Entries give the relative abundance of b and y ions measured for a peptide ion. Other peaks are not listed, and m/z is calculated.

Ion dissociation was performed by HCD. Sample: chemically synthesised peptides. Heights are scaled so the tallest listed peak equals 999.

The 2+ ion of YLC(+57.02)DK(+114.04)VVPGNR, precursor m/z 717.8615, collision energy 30
mz 175.119, rel 60, assignment y1
mz 277.155, rel 70, assignment b2
mz 346.183, rel 40, assignment y3
mz 437.185, rel 40, assignment b3
mz 443.236, rel 999, assignment y4
mz 542.305, rel 260, assignment y5
mz 552.212, rel 30, assignment b4
mz 579.788, rel 130, assignment y9²⁺
mz 636.330, rel 30, assignment y10²⁺
mz 641.373, rel 150, assignment y6
mz 794.350, rel 40, assignment b5
mz 883.511, rel 90, assignment y7
mz 893.419, rel 100, assignment b6
mz 992.487, rel 160, assignment b7
mz 998.538, rel 150, assignment y8
mz 1158.568, rel 180, assignment y9

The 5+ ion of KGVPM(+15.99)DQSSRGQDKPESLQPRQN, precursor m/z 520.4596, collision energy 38
mz 133.061, rel 110, assignment y1
mz 186.124, rel 40, assignment b2
mz 257.640, rel 40, assignment y4²⁺
mz 261.119, rel 20, assignment y2
mz 265.144, rel 40, assignment b5²⁺
mz 285.192, rel 300, assignment b3
mz 322.657, rel 20, assignment b6²⁺
mz 382.245, rel 220, assignment b4
mz 417.220, rel 40, assignment y3
mz 514.273, rel 999, assignment y4
mz 529.280, rel 30, assignment b5
mz 534.775, rel 40, assignment y9²⁺
mz 598.823, rel 20, assignment y10²⁺
mz 609.642, rel 90, assignment y16³⁺
mz 615.292, rel 20, assignment b17³⁺
mz 642.332, rel 130, assignment y5
mz 644.307, rel 100, assignment b6
mz 701.823, rel 110, assignment b13²⁺
mz 755.416, rel 40, assignment y6
mz 765.870, rel 30, assignment b14²⁺
mz 842.448, rel 90, assignment y7
mz 971.490, rel 30, assignment y8
mz 1068.543, rel 60, assignment y9

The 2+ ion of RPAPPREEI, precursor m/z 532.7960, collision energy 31
mz 132.102, rel 90, assignment y1
mz 254.161, rel 100, assignment b2
mz 325.198, rel 120, assignment b3
mz 338.206, rel 170, assignment b6²⁺
mz 370.701, rel 120, assignment y6²⁺
mz 402.727, rel 110, assignment b7²⁺
mz 422.251, rel 70, assignment b4
mz 454.745, rel 100, assignment y8²⁺
mz 467.249, rel 400, assignment b8²⁺
mz 643.341, rel 40, assignment y5
mz 740.394, rel 300, assignment y6
mz 811.431, rel 200, assignment y7
mz 908.484, rel 999, assignment y8

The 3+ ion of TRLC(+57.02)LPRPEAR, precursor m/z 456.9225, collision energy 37
mz 175.119, rel 470, assignment y1
mz 186.124, rel 40, assignment b3²⁺
mz 236.629, rel 120, assignment y4²⁺
mz 246.156, rel 999, assignment y2
mz 258.156, rel 160, assignment b2
mz 266.139, rel 80, assignment b4²⁺
mz 314.680, rel 10, assignment y5²⁺
mz 363.206, rel 170, assignment y6²⁺
mz 371.240, rel 160, assignment b3
mz 375.199, rel 90, assignment y3
mz 419.748, rel 130, assignment y7²⁺
mz 449.258, rel 220, assignment b7²⁺
mz 472.251, rel 949, assignment y4
mz 497.784, rel 50, assignment b8²⁺
mz 499.764, rel 430, assignment y8²⁺
mz 531.271, rel 629, assignment b4
mz 556.306, rel 929, assignment y9²⁺
mz 562.306, rel 579, assignment b9²⁺
mz 597.824, rel 80, assignment b10²⁺
mz 628.353, rel 20, assignment y5
mz 644.355, rel 320, assignment b5
mz 725.405, rel 60, assignment y6
mz 741.408, rel 20, assignment b6

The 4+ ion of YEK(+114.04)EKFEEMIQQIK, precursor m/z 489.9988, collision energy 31
mz 147.113, rel 230, assignment y1
mz 258.661, rel 40, assignment y4²⁺
mz 260.197, rel 180, assignment y2
mz 293.113, rel 280, assignment b2
mz 315.203, rel 110, assignment y5²⁺
mz 356.838, rel 10, assignment b7³⁺
mz 380.723, rel 20, assignment y6²⁺
mz 388.255, rel 170, assignment y3
mz 399.852, rel 20, assignment b8³⁺
mz 470.232, rel 40, assignment b6²⁺
mz 516.314, rel 999, assignment y4
mz 534.753, rel 120, assignment b7²⁺
mz 535.251, rel 60, assignment b3
mz 599.275, rel 450, assignment b8²⁺
mz 604.294, rel 10, assignment b13³⁺
mz 629.398, rel 559, assignment y5
mz 664.795, rel 250, assignment b9²⁺
mz 721.337, rel 30, assignment b10²⁺
mz 760.439, rel 80, assignment y6
mz 792.389, rel 70, assignment b5
mz 939.457, rel 50, assignment b6
mz 1068.500, rel 40, assignment b7
mz 1197.542, rel 70, assignment b8
mz 1328.583, rel 20, assignment b9

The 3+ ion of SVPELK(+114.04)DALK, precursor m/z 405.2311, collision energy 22
mz 147.113, rel 20, assignment y1
mz 187.108, rel 110, assignment b2
mz 331.234, rel 20, assignment y3
mz 446.261, rel 10, assignment y4
mz 514.293, rel 999, assignment y8²⁺
mz 688.399, rel 10, assignment y5
mz 801.483, rel 40, assignment y6
mz 930.525, rel 20, assignment y7

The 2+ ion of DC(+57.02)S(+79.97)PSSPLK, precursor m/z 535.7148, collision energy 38
mz 147.113, rel 809, assignment y1
mz 260.197, rel 210, assignment y2
mz 276.065, rel 370, assignment b2
mz 314.687, rel 180, assignment y6²⁺
mz 357.250, rel 999, assignment y3
mz 443.063, rel 70, assignment b3
mz 444.282, rel 410, assignment y4
mz 531.314, rel 400, assignment y5
mz 628.366, rel 909, assignment y6

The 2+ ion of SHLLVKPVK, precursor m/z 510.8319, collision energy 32
mz 147.113, rel 290, assignment y1
mz 225.098, rel 999, assignment b2
mz 246.181, rel 30, assignment y2
mz 338.182, rel 440, assignment b3
mz 343.234, rel 320, assignment y3
mz 388.245, rel 50, assignment b7²⁺
mz 437.779, rel 50, assignment b8²⁺
mz 451.266, rel 160, assignment b4
mz 467.316, rel 150, assignment y8²⁺
mz 471.329, rel 110, assignment y4
mz 550.335, rel 110, assignment b5
mz 570.397, rel 130, assignment y5
mz 678.430, rel 20, assignment b6
mz 683.481, rel 300, assignment y6
mz 775.482, rel 20, assignment b7
mz 796.565, rel 519, assignment y7
mz 874.551, rel 50, assignment b8

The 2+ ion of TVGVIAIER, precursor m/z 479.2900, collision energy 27
mz 175.119, rel 50, assignment y1
mz 201.123, rel 509, assignment b2
mz 258.145, rel 250, assignment b3
mz 301.187, rel 20, assignment y5²⁺
mz 304.162, rel 20, assignment y2
mz 357.213, rel 100, assignment b4
mz 417.246, rel 50, assignment y3
mz 428.766, rel 10, assignment y8²⁺
mz 470.297, rel 30, assignment b5
mz 488.283, rel 210, assignment y4
mz 601.367, rel 370, assignment y5
mz 700.435, rel 50, assignment y6
mz 757.457, rel 999, assignment y7
mz 856.525, rel 10, assignment y8

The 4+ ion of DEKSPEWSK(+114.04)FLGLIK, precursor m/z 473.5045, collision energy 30
mz 147.113, rel 340, assignment y1
mz 187.090, rel 60, assignment b3²⁺
mz 215.655, rel 20, assignment y4²⁺
mz 245.077, rel 140, assignment b2
mz 260.197, rel 280, assignment y2
mz 272.197, rel 30, assignment y5²⁺
mz 279.132, rel 50, assignment b5²⁺
mz 343.653, rel 100, assignment b6²⁺
mz 373.172, rel 120, assignment b3
mz 373.281, rel 70, assignment y3
mz 430.302, rel 999, assignment y4
mz 460.204, rel 360, assignment b4
mz 466.800, rel 110, assignment y7²⁺
mz 510.316, rel 230, assignment y8²⁺
mz 543.386, rel 410, assignment y5
mz 557.257, rel 130, assignment b5
mz 601.278, rel 40, assignment b9²⁺
mz 603.356, rel 270, assignment y9²⁺
mz 674.812, rel 30, assignment b10²⁺
mz 686.299, rel 380, assignment b6
mz 690.455, rel 519, assignment y6
mz 872.378, rel 70, assignment b7
mz 932.593, rel 60, assignment y7
mz 959.411, rel 30, assignment b8
mz 1019.625, rel 130, assignment y8

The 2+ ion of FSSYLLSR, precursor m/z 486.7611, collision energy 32
mz 175.119, rel 80, assignment y1
mz 235.108, rel 170, assignment b2
mz 262.151, rel 110, assignment y2
mz 375.235, rel 290, assignment y3
mz 488.319, rel 430, assignment y4
mz 651.382, rel 300, assignment y5
mz 738.414, rel 999, assignment y6
mz 825.446, rel 639, assignment y7